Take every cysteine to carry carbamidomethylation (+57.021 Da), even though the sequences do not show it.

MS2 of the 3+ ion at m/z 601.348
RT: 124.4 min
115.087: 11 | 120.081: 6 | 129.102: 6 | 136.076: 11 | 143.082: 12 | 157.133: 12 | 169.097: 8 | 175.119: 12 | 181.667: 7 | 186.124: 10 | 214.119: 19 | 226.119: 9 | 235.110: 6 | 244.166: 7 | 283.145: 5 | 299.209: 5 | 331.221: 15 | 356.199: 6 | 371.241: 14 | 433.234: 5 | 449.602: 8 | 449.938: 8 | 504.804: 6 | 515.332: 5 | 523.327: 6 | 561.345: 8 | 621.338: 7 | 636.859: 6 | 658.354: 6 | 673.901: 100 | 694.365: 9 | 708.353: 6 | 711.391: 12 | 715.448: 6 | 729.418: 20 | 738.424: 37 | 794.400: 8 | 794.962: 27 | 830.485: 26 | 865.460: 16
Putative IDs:
1. AAAIEPQLALLPPADRR: confident, 99%
PTMs: none | Chemical formula: C80H136N24O23 | Calculated monoisotopic mass: 1801.0210 Da | Explained intensity: 69% | Backbone bonds with an ion: 9 of 16 | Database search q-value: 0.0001 | Taxon: Mycobacterium tuberculosis | Residues whose order the peaks leave open: P6-Q7, A9-L11, P12-D15
Fragment ions:
  673.90 y12²⁺
  738.42 y13²⁺
  794.96 y14²⁺
  830.49 y15²⁺
  729.42 y13-H2O²⁺
  214.12 b3
  331.22 y2
  143.08 b2
  711.39 y6
  175.12 y1
  115.09 a2
  186.12 a3
  694.37 y6-NH3
  226.12 PQ internal
  561.35 y10²⁺
  169.10 PA internal
  504.80 y9²⁺
  356.20 y6²⁺
  523.33 PQLAL internal

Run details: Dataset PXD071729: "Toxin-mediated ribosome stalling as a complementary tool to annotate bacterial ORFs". The analysed material came from Mycobacterium tuberculosis H37Rv. Protease used: trypsin. The instrument used was Orbitrap Eclipse.